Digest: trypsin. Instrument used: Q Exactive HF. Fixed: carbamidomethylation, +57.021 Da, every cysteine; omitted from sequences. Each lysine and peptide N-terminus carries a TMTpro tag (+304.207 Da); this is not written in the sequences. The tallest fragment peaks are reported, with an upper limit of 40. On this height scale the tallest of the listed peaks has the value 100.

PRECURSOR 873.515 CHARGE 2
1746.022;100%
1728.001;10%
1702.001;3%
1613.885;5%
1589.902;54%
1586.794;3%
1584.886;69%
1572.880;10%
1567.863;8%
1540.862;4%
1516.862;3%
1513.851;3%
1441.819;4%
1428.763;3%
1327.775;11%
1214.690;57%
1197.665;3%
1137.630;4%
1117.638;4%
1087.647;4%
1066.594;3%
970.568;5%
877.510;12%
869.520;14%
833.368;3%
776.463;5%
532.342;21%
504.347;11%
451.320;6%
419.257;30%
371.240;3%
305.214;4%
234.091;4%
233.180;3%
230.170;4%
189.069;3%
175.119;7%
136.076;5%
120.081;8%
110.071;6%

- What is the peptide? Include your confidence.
  NLPFTPILASVNR, probability 99%

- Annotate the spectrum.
  imm. F (120.08); y1 (175.12); whole tag (305.21); b1 (419.26); a2 (504.35); b2 (532.34); b4 (776.46); y8 (869.52); b5 (877.51); y9 (970.57); b7 (1087.65); y10 (1117.64); y11-NH3 (1197.67); y11 (1214.69); y12 (1327.78); p (1746.02)

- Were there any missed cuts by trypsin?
  None were missed.

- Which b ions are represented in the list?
  b1, b2, b4, b5 and b7.

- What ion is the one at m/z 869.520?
  The signal at m/z 869.520 is annotated y8: the last 8 residues (PILASVNR), charge 1+.

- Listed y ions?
  y1, y8, y9, y10, y11 and y12.